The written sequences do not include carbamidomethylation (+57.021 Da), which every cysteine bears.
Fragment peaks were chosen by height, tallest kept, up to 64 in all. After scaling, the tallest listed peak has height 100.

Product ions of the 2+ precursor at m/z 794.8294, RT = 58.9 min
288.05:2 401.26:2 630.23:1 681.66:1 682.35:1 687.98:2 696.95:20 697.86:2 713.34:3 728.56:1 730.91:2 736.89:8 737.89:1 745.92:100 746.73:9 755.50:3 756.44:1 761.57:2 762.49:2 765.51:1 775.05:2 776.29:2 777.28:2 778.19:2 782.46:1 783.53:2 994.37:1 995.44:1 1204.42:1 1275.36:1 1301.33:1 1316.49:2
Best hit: AGGGAGGS(ph)GGS(ph)GPSAILR
Reliability: about even
Alternatives: AGGGAGGS(ph)GGSGPS(ph)AILR - less likely
Too few site-determining ions to place the modification firmly.
Fragment assignments for the leading candidate: 401.26 (y3), 713.34 (y7), 730.91 (y16^2), 745.92 (precursor-H3PO4^2), 782.46 (y8-H3PO4), 1316.49 (b17-H3PO4)

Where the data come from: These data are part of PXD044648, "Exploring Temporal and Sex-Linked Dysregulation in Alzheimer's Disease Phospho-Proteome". Sample origin: Mus musculus. Sample details: material: hippocampus; time: 9 months of age; extract: TiO2-enriched phosphopeptides. Protease used: trypsin. Instrument: LTQ Orbitrap Elite, CID. Fragments were measured at unit resolution, so match them within 0.5 m/z.